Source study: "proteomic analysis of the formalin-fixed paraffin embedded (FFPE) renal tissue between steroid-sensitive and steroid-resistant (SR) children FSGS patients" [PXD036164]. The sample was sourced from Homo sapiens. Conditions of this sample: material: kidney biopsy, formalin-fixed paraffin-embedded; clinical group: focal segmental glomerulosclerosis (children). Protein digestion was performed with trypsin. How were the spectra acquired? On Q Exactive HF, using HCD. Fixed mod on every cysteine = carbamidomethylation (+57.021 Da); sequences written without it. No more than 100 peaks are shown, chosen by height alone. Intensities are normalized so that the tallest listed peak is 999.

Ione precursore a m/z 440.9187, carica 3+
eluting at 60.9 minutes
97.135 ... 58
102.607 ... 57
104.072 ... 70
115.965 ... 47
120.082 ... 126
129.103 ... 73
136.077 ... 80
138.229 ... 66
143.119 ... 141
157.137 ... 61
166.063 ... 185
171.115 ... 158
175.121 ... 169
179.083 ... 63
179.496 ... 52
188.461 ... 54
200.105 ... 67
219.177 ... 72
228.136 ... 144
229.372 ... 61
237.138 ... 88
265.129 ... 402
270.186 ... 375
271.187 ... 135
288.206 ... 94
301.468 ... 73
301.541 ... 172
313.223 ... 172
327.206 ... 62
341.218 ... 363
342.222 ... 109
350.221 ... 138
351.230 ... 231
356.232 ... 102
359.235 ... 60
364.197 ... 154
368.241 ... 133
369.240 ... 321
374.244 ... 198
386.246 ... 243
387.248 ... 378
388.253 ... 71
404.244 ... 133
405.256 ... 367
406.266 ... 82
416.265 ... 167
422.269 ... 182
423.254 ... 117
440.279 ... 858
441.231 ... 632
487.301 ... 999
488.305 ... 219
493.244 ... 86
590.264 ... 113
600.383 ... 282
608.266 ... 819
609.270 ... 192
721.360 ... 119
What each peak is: 487.30 is y4, 608.27 is b5, 265.13 is b2, 600.38 is y5, 488.31 is y4 13C, 609.27 is b5 13C, 166.06 is b1, 175.12 is y1, 416.27 is y3, 364.20 is b3, 721.36 is b6, 590.26 is b5-H2O, 288.21 is y2, 237.14 is a2, 493.24 is b4, 200.11 is int(AQ)
Best hit: [+27.9949]-HVVEDLIAQIR
Reliability: 80%
Competing matches: another sequence or form, 20%